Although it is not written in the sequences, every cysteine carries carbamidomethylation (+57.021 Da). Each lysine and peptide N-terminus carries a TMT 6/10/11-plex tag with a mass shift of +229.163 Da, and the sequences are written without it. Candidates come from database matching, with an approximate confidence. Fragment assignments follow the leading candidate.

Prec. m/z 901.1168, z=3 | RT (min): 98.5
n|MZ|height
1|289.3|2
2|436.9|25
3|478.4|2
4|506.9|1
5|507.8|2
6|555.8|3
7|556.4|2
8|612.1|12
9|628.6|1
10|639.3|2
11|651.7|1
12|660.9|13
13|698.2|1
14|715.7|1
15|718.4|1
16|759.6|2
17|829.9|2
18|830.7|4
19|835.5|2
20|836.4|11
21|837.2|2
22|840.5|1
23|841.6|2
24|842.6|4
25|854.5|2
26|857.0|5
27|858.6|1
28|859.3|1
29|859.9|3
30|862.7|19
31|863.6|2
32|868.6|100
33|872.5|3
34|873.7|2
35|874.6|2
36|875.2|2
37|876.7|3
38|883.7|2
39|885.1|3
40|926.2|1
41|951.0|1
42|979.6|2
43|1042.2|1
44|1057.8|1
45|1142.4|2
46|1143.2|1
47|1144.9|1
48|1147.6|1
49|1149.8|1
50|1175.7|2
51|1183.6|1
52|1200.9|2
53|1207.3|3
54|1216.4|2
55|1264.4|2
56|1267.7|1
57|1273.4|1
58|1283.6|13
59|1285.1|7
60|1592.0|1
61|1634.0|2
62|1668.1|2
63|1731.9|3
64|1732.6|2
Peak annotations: 872.5 (y5); 436.9 (y5^2+); 555.8 (y7^2+ +GT(+79.97)); 660.9 (y9^2+ +PL); 759.6 (b5); 1200.9 (b9); 1207.3 (b17^2+); 854.5 (y5-18); 478.4 (y6-98^2+); 612.1 (y9-98^2+); 830.7 (y12-98^2+); 1283.6 (b10-98); 1731.9 (b14-98); 868.6 (precursor-98^3+)
Proposed peptides:
#1 SETLVNAQQT(+79.97)PLGT(+79.97)PKENR, probability 0.95
Chemical formula: C103[13C]8H189N29[15N]2O42P2 | Mass error: -0.2 ppm | Intensity explained: 61% | Bond coverage: 6 of 18 | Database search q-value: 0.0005 | Neutral mass: 2700.329 Da

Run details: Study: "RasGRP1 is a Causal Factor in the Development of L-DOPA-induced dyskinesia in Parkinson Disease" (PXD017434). The biological source of the sample is Mus musculus. Experimental condition: material: striatum; treatment: L-DOPA; extract: phosphopeptide enrichment (Fe-NTA). The digestion used trypsin. Peptides were fragmented with CID and the spectra were recorded on Orbitrap Fusion. Fragments were measured at unit resolution, so match them within 0.5 m/z.